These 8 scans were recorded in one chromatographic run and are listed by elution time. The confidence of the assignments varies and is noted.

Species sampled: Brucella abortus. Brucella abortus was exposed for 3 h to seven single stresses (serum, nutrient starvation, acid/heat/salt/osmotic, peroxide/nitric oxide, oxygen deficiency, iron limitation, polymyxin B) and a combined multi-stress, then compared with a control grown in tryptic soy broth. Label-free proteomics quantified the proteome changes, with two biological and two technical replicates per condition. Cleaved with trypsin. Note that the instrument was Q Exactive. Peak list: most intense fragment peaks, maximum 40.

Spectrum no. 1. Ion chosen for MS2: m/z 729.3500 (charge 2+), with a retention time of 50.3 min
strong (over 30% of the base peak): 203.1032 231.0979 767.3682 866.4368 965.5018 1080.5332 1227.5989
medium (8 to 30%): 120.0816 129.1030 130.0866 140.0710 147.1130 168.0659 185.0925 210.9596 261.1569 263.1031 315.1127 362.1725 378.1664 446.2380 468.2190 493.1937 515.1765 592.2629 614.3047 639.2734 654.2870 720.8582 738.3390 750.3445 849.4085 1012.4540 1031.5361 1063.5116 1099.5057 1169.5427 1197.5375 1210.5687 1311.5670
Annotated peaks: 147.11 y1 +K | 261.16 y2 +N | 446.24 y5 +GGA | 654.29 y7 +AD(na) | 767.37 y8 +L | 866.44 y9 +V | 965.50 y10 +V | 1080.53 y11 +D | 1227.60 y12 +F | 614.30 y12 2+ | 231.10 b2 +TE | 378.17 b3 +F | 493.19 b4 +D | 592.26 b5 +V | 1012.45 b9 | 1197.54 b12 +GGA | 129.10 y1-H2O | 130.09 y1-NH3 | 750.34 y8-NH3 | 849.41 y9-NH3 | 1063.51 y11-NH3 | 1210.57 y12-NH3 | 203.10 a2 | 1169.54 a12 | 263.10 FD internal | 362.17 FDV internal | 120.08 imm(F)
Possible identities:
1. TEFDVVLADGGANK with a sodium ion in place of a proton (+21.982 Da) (unlocalised), probability 0.90

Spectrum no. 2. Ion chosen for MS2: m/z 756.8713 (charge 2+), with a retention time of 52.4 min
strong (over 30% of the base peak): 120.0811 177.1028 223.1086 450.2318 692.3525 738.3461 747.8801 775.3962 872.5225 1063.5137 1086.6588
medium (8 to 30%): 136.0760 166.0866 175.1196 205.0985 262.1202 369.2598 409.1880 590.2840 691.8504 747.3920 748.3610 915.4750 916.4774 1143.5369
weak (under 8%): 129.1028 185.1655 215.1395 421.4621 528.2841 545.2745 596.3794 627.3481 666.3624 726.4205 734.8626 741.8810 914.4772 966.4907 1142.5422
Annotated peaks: 175.12 y1 +R | 450.23 y4 +STS | 775.40 y7 +PLD | 590.28 y11 2+ | 738.35 b7 | 1063.51 b10 +PLD | 748.36 parent-NH3 2+ | 136.08 imm(Y)
Possible identities:
1. GIYPAVDPLDSTSR with a sodium ion in place of a proton (+21.982 Da) (unlocalised), probability 0.30

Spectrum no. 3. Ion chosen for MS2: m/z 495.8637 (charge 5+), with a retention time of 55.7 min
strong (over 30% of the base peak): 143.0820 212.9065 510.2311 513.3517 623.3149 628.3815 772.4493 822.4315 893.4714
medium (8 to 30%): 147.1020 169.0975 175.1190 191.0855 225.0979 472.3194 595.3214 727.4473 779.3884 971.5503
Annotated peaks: 513.35 y4 | 628.38 y5 +D | 727.45 y6 +V | 225.10 b2 +SH | 510.23 b5 +GLD | 623.31 b6 +I | 595.32 a6
Possible identities:
1. SHGLDIVSGGTDNHLMLVDLRPK with an M+1 precursor, probability 0.90
Chemical formula: C106H176N32O34S; Cleavages seen: 6 of 22; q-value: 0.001

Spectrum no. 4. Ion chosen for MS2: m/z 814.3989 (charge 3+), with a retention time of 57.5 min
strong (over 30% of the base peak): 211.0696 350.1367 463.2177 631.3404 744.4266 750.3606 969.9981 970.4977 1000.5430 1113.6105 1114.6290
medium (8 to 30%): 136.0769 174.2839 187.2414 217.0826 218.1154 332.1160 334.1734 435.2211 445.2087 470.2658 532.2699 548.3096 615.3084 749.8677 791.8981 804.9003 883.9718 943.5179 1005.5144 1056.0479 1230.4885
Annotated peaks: 532.27 y5 | 631.34 y6 +V | 744.43 y7 +I | 943.52 y9 +QA | 1000.54 y10 +G | 1113.61 y11 +L | 970.00 y20 2+ | 1005.51 y21 2+ +A | 1056.05 y22 2+ +T | 548.31 y11-H2O 2+ | 970.50 y20 2+ isotope
Possible identities:
1. TNDTAGDGTTTATVLGQAIVQEGAK and a sodium ion in place of a proton (+21.982 Da), position not fixed by the fragments, probability 0.40

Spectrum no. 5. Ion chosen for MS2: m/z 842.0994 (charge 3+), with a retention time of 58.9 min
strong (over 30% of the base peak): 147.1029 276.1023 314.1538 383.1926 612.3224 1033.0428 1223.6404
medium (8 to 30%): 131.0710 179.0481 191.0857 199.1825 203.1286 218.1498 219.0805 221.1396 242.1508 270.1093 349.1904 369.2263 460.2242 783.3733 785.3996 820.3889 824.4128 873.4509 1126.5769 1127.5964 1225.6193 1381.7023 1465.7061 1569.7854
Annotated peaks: 369.23 y3 +PPR | 873.45 y8 | 1126.58 y11 +PGV | 1223.64 y12 +P | 612.32 y12 2+ | 1381.70 y14 +GT | 1569.79 y16 +ST | 785.40 y16 2+ | 1033.04 y21 2+ | 219.08 b2 +MS | 460.22 b4 +LQ | 1465.71 y15-NH3 | 314.15 b3-H2O | 824.41 b8-H2O | 191.09 a2 | 242.15 LQ internal | 270.11 PGD internal | 383.19 PGDI internal
Possible identities:
1. MSLQPGDIISTGTPPGVGMGMKPPR, probability 0.90
Chemical formula: C108H182N30O33S3; Cleavages seen: 8 of 24; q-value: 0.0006

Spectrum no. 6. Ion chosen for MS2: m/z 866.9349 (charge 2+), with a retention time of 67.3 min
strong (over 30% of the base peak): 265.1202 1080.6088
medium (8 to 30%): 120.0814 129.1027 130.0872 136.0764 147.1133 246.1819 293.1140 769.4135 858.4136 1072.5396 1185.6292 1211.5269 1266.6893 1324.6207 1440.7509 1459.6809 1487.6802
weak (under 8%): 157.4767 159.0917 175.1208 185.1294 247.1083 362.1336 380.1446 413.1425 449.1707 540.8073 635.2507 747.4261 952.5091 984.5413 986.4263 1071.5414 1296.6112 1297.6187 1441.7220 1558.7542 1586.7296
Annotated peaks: no ion series assigned
Possible identities: not identified

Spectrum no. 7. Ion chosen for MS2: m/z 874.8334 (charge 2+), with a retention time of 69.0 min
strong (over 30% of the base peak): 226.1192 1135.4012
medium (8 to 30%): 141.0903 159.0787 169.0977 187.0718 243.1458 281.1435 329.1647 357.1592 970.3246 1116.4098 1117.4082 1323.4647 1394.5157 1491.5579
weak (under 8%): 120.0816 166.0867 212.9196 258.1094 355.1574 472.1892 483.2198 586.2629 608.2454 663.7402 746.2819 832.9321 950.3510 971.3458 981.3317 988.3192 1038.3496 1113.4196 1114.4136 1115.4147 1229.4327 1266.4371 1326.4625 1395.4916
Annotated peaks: 166.09 y1 +F | 981.33 y10 | 1038.35 y11 +G | 1135.40 y12 +P | 1266.44 y13 +M | 1323.46 y14 +G | 1394.52 y15 +A | 1491.56 y16 +P | 187.07 b2 +DA | 258.11 b3 +A | 483.22 b6 +PAG | 159.08 a2 | 169.10 AP internal | 226.12 PAG internal | 357.16 PAGM internal | 120.08 imm(F)
Possible identities:
1. DAAPAGMPGGMGGMGGMDF with a sodium ion in place of a proton (+21.982 Da) (unlocalised), probability 0.90

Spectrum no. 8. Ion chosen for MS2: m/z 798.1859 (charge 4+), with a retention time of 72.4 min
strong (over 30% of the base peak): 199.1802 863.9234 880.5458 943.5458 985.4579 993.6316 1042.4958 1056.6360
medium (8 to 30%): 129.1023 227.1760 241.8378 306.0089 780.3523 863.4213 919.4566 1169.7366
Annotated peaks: 863.42 y15 2+ | 985.46 y17 2+ +DE | 227.18 b2 +IL | 880.55 b8 | 993.63 b9 +L | 129.10 y1-H2O | 199.18 a2 | 863.92 y15 2+ isotope
Possible identities:
1. ILLSKPDLLLLDEPTNHLDAETTAWLEK with an M+1 precursor, probability 0.60